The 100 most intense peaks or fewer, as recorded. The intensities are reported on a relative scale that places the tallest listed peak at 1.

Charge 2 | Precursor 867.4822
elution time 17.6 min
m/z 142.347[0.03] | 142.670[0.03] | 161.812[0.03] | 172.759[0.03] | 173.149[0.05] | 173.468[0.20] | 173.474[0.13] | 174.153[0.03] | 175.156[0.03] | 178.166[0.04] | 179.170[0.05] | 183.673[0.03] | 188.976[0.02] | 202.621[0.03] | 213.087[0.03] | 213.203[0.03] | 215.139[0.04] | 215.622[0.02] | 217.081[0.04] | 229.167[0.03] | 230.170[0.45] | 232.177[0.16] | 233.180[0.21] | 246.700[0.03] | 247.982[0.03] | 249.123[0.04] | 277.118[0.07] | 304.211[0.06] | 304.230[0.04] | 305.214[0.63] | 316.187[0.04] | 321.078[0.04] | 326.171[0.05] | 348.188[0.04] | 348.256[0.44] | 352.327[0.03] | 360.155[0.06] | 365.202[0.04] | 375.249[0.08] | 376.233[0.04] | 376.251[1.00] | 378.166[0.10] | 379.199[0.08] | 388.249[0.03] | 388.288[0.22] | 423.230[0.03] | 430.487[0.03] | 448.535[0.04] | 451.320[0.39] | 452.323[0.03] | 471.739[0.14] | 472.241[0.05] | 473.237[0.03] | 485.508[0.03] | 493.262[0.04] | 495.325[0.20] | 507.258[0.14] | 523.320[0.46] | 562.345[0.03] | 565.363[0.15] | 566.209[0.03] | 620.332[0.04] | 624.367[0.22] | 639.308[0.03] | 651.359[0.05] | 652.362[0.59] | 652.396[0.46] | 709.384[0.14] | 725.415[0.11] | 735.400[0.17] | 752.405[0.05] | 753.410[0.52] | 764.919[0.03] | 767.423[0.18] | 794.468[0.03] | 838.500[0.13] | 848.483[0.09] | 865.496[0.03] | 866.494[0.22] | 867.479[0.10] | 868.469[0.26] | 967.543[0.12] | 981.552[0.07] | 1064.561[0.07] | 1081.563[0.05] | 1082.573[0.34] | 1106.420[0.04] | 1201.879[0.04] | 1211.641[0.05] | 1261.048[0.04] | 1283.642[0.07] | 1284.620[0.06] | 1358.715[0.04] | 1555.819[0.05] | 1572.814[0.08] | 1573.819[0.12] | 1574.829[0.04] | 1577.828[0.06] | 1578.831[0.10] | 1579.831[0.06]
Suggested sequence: [iTRAQ8plex]-AFETLTDSNK[iTRAQ8plex]
Est. probability: 0.99
Modified residues: an iTRAQ 8-plex tag on the N-terminus and an iTRAQ 8-plex tag on K10
Molecular formula: C62[13C]14H124N18[15N]2O25
Calculated monoisotopic mass: 1732.9457 Da
Precursor error: +2.4 ppm
Share of listed intensity explained: 59%
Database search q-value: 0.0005
Protein match: Zuotin (ZUO1, P32527)
Residues: 151-160
Interpreted peaks:
mz,ion
451.320,y1
565.363,y2
652.396,y3
767.423,y4
981.552,y6
1211.641,y8
1358.715,y9
376.251,b1
523.320,b2
652.362,b3
753.410,b4
967.543,b6
1082.573,b7
1283.642,b9
735.400,b4-18
848.483,b5-18
1064.561,b7-18
348.256,a1
495.325,a2
624.367,a3
725.415,a4
867.479,p^2
215.139,internal-TL
217.081,internal-TD
249.123,internal-FE-28
277.118,internal-FE
316.187,internal-TLT
360.155,internal-FET-18
378.166,internal-FET
305.214,intact tag
452.323,y1 M+1

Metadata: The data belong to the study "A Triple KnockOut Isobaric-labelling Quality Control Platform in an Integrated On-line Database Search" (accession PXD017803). The sample derives from Saccharomyces cerevisiae. The study presents a quality control platform for isobaric-tag (TMTpro) quantification built on a Triple Knock-Out yeast digest standard, in which knockout channels reveal ratio compression from ion interference. Labelled standard digests are acquired with different acquisition methods to compare interference and instrument performance. The proteins had been digested by trypsin. The peptide ions were fragmented by HCD.